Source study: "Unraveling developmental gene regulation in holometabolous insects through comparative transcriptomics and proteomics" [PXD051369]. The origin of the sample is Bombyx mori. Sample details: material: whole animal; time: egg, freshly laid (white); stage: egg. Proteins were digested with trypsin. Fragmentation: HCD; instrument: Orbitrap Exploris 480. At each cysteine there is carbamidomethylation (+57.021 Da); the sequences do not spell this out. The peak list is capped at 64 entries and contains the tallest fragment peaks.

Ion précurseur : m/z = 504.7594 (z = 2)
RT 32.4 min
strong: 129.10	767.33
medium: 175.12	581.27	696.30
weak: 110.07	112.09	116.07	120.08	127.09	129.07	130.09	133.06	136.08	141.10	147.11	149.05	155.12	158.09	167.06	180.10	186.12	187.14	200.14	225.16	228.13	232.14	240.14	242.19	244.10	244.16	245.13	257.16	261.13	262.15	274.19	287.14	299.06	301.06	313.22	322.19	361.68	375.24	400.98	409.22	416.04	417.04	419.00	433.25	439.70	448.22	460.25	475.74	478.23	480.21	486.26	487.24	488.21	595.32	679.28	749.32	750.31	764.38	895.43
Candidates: {"LKADGDSFR": "99%"}
Modifications: none | Chemical formula: C43H69N13O15 | Error: +0.6 ppm | Intensity explained: 45% | Bond coverage: 7 of 8 | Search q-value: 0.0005 | Precursor neutral mass: 1007.504 Da | Order taken from the database: G5-D6
Labelled peaks:
112.09,imm R-NH3
120.08,imm F
158.09,y1-NH3
175.12,y1
200.14,internal KA
225.16,b2-NH3
242.19,b2
313.22,b3
322.19,y2
409.22,y3
439.70,y8-NH3++
448.22,y8++
581.27,y5
696.30,y6
749.32,y7-H2O
750.31,y7-NH3
767.33,y7
895.43,y8